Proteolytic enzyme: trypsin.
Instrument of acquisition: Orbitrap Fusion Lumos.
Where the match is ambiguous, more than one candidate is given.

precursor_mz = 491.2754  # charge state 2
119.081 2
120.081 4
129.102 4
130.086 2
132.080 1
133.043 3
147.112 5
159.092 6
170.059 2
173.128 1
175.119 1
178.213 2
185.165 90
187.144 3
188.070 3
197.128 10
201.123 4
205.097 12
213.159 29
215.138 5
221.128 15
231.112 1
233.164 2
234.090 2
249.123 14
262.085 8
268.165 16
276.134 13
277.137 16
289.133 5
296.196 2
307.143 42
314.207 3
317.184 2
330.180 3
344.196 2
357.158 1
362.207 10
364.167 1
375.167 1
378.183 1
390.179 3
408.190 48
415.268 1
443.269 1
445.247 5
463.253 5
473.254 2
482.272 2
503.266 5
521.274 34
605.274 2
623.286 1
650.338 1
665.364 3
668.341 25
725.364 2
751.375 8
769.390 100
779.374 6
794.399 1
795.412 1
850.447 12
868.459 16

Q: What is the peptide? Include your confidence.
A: IVTFLTC[+57.0215]K
Probability: 0.99

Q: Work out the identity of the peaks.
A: 120.081 = F immonium, 129.102 = y1-H2O, 130.086 = y1-NH3, 133.043 = C(cam) immonium, 147.112 = y1, 173.128 = int(VT-CO), 185.165 = a2, 187.144 = int(LT-CO), 197.128 = int(LT-H2O), 201.123 = int(VT), 213.159 = b2, 215.138 = int(LT), 221.128 = int(TF-CO), 231.112 = int(TF-H2O), 234.090 = int(TC[+57.0215]-CO), 249.123 = int(TF), 262.085 = int(TC[+57.0215]), 289.133 = y2-H2O, 296.196 = b3-H2O, 307.143 = y2, 314.207 = b3, 344.196 = int(TFL-H2O), 357.158 = int(LTC[+57.0215]-H2O), 362.207 = int(TFL), 375.167 = int(LTC[+57.0215]), 390.179 = y3-H2O, 408.190 = y3, 443.269 = b4-H2O, 463.253 = int(TFLT), 482.272 = p-H2O^2, 503.266 = y4-H2O, 521.274 = y4, 650.338 = y5-H2O, 668.341 = y5, 751.375 = y6-H2O, 769.390 = y6, 850.447 = y7-H2O, 868.459 = y7